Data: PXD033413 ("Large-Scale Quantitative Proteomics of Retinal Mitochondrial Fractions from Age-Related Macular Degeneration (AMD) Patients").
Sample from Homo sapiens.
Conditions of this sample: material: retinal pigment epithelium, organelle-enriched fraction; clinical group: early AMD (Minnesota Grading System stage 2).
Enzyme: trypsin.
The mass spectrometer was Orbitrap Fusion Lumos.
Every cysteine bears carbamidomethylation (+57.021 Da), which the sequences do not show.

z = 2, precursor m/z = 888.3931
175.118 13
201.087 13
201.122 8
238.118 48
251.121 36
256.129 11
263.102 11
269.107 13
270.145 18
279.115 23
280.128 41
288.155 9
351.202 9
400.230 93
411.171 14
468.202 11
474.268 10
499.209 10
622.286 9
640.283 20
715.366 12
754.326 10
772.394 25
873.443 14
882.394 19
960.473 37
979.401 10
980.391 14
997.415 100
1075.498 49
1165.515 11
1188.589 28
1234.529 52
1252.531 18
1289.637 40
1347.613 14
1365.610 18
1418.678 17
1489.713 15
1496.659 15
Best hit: HMAQTANQDPASIMFN
Match confidence: 99%
PTMs: none
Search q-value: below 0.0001
Source protein: H(+)/Cl(-) exchange transporter 3 (CLCN3, P51790)
Protein positions: 803-818
Species: Homo sapiens
Stretches of unproven order: H1-M2, A3-Q4, T5-A6, P10-A11, F15-N16
Fragment assignments: 201.122 -> int SI, 238.118 -> int PAS-H2O, 251.121 -> int MF-CO, 256.129 -> int PAS, 263.102 -> y2-NH3, 269.107 -> b2, 279.115 -> int MF, 280.128 -> y2, 411.171 -> y3, 468.202 -> b4, 499.209 -> b9^2+, 622.286 -> b6-H2O, 640.283 -> b6, 754.326 -> b7, 882.394 -> b8, 979.401 -> b9-H2O, 980.391 -> b9-NH3, 997.415 -> b9, 1165.515 -> b11, 1234.529 -> b12-H2O, 1252.531 -> b12, 1347.613 -> b13-H2O, 1365.610 -> b13, 1496.659 -> b14
Likely also present: SSLAETLDSTGSLDPQR, charge 2, m/z 888.93; its peaks: 175.118 -> y1, 288.155 -> b3, 400.230 -> y3, 772.394 -> y7, 873.443 -> y8, 960.473 -> y9, 1075.498 -> y10, 1188.589 -> y11, 1289.637 -> y12, 1418.678 -> y13, 1489.713 -> y14